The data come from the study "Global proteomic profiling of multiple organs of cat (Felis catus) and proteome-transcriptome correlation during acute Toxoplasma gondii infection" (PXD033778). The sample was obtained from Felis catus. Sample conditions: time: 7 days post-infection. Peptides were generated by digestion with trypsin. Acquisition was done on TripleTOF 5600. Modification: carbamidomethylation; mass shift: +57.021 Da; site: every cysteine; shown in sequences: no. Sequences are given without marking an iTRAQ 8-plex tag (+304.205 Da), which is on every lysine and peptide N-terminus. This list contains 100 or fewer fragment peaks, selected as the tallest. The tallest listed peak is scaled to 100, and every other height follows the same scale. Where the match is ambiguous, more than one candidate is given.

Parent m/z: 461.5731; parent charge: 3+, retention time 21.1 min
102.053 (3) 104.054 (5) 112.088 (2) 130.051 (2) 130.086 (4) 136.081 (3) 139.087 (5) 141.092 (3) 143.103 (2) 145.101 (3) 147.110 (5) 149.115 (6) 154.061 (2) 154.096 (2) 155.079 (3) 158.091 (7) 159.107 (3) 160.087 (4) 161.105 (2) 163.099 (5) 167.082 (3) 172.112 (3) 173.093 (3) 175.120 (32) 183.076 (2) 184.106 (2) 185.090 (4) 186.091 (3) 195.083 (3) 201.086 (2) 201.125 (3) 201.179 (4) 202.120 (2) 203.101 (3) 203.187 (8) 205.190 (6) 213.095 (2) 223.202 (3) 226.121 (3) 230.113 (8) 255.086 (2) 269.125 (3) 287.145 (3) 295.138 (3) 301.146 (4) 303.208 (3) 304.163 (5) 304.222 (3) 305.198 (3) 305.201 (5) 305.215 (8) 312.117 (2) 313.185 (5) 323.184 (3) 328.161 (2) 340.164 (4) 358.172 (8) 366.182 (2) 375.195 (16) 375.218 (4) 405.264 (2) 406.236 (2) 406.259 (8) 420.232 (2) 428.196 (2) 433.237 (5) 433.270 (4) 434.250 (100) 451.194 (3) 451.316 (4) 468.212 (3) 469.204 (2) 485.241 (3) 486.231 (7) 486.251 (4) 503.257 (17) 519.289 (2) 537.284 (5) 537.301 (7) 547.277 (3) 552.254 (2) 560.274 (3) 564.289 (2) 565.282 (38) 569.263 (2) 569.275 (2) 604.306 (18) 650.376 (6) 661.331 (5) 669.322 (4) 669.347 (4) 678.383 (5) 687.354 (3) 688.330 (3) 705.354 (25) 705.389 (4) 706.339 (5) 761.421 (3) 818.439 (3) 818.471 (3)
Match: EMLTTQAER, 99%
PTMs: only the fixed ones | Theoretical neutral mass: 1381.7178 Da | Intensity explained: 34% | Cleavages seen: 7 of 8 | Precursor neutral mass: 1381.697 Da | Stretches of unproven order: E1-M2
Identified fragments: 175.120 [y1 +R], 304.163 [y2 +E], 375.195 [y3 +A], 503.257 [y4 +Q], 604.306 [y5 +T], 705.354 [y6 +T], 818.439 [y7 +L], 678.383 [b3 +EML], 158.091 [y1-NH3], 358.172 [y3-NH3], 486.231 [y4-NH3], 688.330 [y6-NH3], 761.421 [b4-H2O], 406.259 [a1], 537.301 [a2], 173.093 [internal AE-CO], 183.076 [internal AE-H2O], 201.086 [internal AE], 202.120 [internal TQ-CO], 203.101 [internal TT], 230.113 [internal TQ], 104.054 [immonium M], 112.088 [immonium R-NH3], 305.215 [tag ion]